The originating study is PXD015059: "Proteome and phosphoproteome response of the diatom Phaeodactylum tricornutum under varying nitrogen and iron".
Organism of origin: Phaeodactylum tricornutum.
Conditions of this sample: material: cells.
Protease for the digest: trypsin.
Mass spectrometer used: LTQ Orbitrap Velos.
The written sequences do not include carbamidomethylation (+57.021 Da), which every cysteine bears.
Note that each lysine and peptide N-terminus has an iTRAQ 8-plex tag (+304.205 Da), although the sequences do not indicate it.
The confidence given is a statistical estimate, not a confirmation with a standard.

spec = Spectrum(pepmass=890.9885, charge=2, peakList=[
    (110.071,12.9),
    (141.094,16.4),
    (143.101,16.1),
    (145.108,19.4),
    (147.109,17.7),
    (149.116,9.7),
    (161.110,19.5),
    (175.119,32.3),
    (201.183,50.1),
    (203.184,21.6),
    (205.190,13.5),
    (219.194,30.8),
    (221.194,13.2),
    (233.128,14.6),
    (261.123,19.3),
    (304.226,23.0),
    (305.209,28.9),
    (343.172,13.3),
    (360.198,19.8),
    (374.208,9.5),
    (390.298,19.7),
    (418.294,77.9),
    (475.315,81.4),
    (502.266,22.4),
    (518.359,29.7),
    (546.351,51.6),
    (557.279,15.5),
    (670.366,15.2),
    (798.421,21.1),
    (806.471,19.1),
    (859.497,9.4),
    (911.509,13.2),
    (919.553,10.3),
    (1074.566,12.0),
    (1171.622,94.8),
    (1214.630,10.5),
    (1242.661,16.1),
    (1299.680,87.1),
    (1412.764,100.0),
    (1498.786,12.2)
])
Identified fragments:
1171.622,y10-CH4SO
1299.680,y12-CH4SO
475.315,b2
418.294,b1
546.351,b3
175.119,y1
518.359,a3
305.209,cleaved tag
502.266,internal-PYIQ
798.421,y7-CH4SO
360.198,y3
390.298,a1
806.471,b5
1242.661,y11-CH4SO
557.279,y5-CH4SO
670.366,y6-CH4SO
343.172,y3-NH3
911.509,y8-CH4SO
1074.566,y9-CH4SO
919.553,b6
374.208,internal-PYI
Peptide: LGAPYIQLNM[Oxidation]QGR (prob. 99%)
PTMs: oxidation on M10; Error: +0.9 ppm; Source protein: Uncharacterized protein (PTTT1_LOCUS52108, A0A8J9XA50); Residues: 702-714; Neutral mass: 1779.962 Da; Residues the ladder does not order: P4-Y5, Q7-M10, Q11-G12